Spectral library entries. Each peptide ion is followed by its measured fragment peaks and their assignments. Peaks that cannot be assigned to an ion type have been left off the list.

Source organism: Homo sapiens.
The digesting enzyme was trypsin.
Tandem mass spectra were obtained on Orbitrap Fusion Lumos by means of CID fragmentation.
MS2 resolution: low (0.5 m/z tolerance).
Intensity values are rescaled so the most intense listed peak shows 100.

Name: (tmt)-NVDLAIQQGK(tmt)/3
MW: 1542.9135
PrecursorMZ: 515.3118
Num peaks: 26
281.29 14 y3++
345.32 42 y4++
371.76 20 b5++
376.31 54 y1
401.82 23 y5++
426.27 9 b2-NH3
428.35 100 b6++
433.37 98 y2
434.35 6 y2 iso1
483.39 41 b7-H2O++
492.30 41 b7++
509.47 14 precursor-H2O+++
543.43 8 y3-H2O
556.45 43 b8++
558.41 29 b3
561.43 61 y3
562.42 26 y3 iso1
585.09 40 b9++
671.42 11 b4
672.46 12 y4-NH3
689.47 24 y4
742.49 77 b5
743.51 9 b5 iso1
855.58 59 b6
856.58 9 b6 iso1
983.64 18 b7
ID confidence: 0.99

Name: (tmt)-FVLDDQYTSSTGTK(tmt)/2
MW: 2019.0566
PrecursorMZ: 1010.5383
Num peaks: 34
376.29 14 y1
377.29 22 b1
448.29 7 a2
476.36 34 b2
534.44 17 y3
589.44 14 b3
635.54 14 y4
704.46 100 b4
705.53 59 b4 iso1
722.49 21 y5
723.49 11 y5 iso1
809.52 26 y6
810.50 15 y6 iso1
819.57 85 b5
910.59 32 y7
919.47 7 a6
947.62 28 b6
1073.67 19 y8
1110.62 21 b7
1184.62 23 y9-NH3
1185.65 19 y9-NH3 iso1
1201.73 68 y9
1280.80 7 b9-H2O
1281.68 9 b9-NH3
1298.72 15 b9
1299.74 25 y10-NH3
1316.73 63 y10
1368.73 8 b10-NH3
1431.80 15 y11
1469.81 10 b11-NH3
1544.83 20 y12
1643.85 7 y13
1644.90 41 b13
1645.85 19 b13 iso1
ID confidence: 0.99

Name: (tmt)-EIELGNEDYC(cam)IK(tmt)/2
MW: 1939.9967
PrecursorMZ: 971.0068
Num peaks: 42
331.30 6 a1
359.23 21 b1
376.37 20 y1
444.35 7 a2
472.35 18 b2
489.45 10 y2
573.44 8 a3
601.43 59 b3
649.46 16 y3
686.55 6 a4
714.51 33 b4
771.53 15 b5
812.59 100 y4
857.50 3 a6
885.57 14 b6
886.58 3 b6 iso1
927.62 25 y5
962.33 24 precursor-H2O++
986.56 2 a7
1014.65 17 b7
1038.67 4 y6-H2O
1056.59 13 y6
1111.70 3 b8-H2O
1112.68 5 b8-NH3
1129.66 93 b8
1130.64 6 b8 iso1
1153.62 3 y7-NH3
1170.67 14 y7
1227.69 66 y8
1228.74 4 y8 iso1
1292.74 13 b9
1340.81 51 y9
1341.79 3 y9 iso1
1424.70 4 a10
1451.76 8 y10-H2O
1452.73 20 b10
1453.67 2 b10 iso1
1469.83 29 y10
1565.81 24 b11
1566.81 2 b11 iso1
1582.91 28 y11
1583.87 7 y11 iso1
ID confidence: 0.99